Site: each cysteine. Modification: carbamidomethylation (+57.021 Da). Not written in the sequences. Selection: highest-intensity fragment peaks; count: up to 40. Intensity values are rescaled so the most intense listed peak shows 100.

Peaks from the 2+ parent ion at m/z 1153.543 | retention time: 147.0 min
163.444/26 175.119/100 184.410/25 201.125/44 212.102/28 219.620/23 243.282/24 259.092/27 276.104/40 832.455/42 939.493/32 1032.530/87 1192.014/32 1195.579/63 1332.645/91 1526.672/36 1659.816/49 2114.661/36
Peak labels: 175.119 -> y1; 832.455 -> y7; 1032.530 -> y9; 1195.579 -> y10; 1332.645 -> y11; 1659.816 -> y14; 276.104 -> b3; 201.125 -> int. SI; 259.092 -> int. EE
Leading candidate: MGSIEEAQQHYAELSESIQR
Posterior probability: 0.90
Lower-ranked matches: none close
Formula: C96H152N28O36S
Calculated monoisotopic mass: 2305.0645 Da
Share of listed intensity explained: 67%
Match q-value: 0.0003
Taxon: Chlamydomonas reinhardtii
Precursor neutral mass: 2305.071 Da

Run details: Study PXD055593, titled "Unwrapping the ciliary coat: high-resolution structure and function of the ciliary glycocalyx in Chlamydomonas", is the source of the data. Sampled organism(s): Chlamydomonas reinhardtii. Conditions of this sample: strain: M32; genotype: wild type; material: isolated cilia. Proteins were subjected to digestion with trypsin. The fragmentation method was HCD, and the measurements were made on Q Exactive HF.